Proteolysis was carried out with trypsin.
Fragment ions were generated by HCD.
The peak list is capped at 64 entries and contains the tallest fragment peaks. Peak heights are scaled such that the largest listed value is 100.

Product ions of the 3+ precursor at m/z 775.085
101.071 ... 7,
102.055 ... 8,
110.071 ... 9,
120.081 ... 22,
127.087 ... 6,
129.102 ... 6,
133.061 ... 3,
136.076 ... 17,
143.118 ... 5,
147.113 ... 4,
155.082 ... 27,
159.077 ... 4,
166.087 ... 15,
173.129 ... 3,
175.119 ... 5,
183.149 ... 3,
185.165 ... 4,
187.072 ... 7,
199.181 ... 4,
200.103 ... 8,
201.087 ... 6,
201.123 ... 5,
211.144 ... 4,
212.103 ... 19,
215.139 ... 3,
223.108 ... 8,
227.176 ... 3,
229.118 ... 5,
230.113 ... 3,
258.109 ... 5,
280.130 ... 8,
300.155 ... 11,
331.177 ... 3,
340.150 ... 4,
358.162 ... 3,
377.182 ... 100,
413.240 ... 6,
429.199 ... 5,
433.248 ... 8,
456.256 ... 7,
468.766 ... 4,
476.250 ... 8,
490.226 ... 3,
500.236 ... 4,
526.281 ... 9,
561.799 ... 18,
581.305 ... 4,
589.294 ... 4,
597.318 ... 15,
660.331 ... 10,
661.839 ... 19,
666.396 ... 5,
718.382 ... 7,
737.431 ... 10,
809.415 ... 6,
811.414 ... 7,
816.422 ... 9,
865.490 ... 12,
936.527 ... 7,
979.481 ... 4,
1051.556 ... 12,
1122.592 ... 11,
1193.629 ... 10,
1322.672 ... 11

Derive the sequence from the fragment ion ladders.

A precursor at m/z 775.085 with charge 3+ means a neutral mass of 2322.233 Da.

The y series is read from the C-terminus and starts from water plus a proton (19.018):
y1 166.087: +147.069 = F
y2 223.108: +57.021 = G
y3 280.130: +57.022 = G
y4 377.182: +97.052 = P
y5 476.250: +99.068 = V
The last y ion falls 1846.99 short of MH+, which corresponds to a gap of unknown composition

b series, N-terminal end first, starting from the mass of a proton (1.007):
b? 187.072: +186.065 = maybe W, or A + D, or E + G; order not shown
b? 300.155: +113.083 = L/I
b? 456.256: +156.101 = R
b? 666.396: +210.140 = maybe L/I + P; order not shown
b? 737.431: +71.035 = A
b? 865.490: +128.059 = Q
b? 936.527: +71.037 = A
b? 1051.556: +115.029 = D
b? 1122.592: +71.036 = A
b? 1193.629: +71.037 = A
b? 1322.672: +129.043 = E

b 1322.672 plus y 476.250 differs from the neutral mass plus two protons by 525.33 = a gap of unknown composition

These steps get as far as [gap 186.065]LR[gap 210.140]AQADAAE[gap 525.33]VPGGF, leaving the gaps open. Mass does not tell L from I, so L stands for either.

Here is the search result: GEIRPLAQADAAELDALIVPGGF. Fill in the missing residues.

186.065: GE, 186.064 by calculation
210.140: PL, 210.137 by calculation
525.33: LDALI, 525.316 by calculation
Whole peptide: calculated 2322.222 Da, measured 2322.233.

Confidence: 99%
What each peak is:
377.182: y4+
155.082: int(PG)
120.081: imm F
212.103: int(PGG)
661.839: b13++
561.799: b11++
597.318: b12++
166.087: y1+
1051.556: b10+
865.490: b8+
1322.672: b13+
300.155: b3+
1122.592: b11+
1193.629: b12+
737.431: b7+
526.281: b10++
280.130: y3+
476.250: y5+
223.108: y2+
200.103: int(AQ)
102.055: imm E
433.248: b8++
811.414: b16++
456.256: b4+
718.382: b14++
936.527: b9+
101.071: imm Q
187.072: b2+
127.087: int(PG-CO)
201.087: int(AE)
413.240: int(LDAL)
666.396: b6+
429.199: int(AELD)
201.123: int(LD-CO)
258.109: int(ADA)
229.118: int(LD)
199.181: int(LI-CO)
468.766: b9++
159.077: a2+
211.144: int(PL)
340.150: int(ELD-H2O)
183.149: int(PL-CO)
227.176: int(LI)
358.162: int(ELD)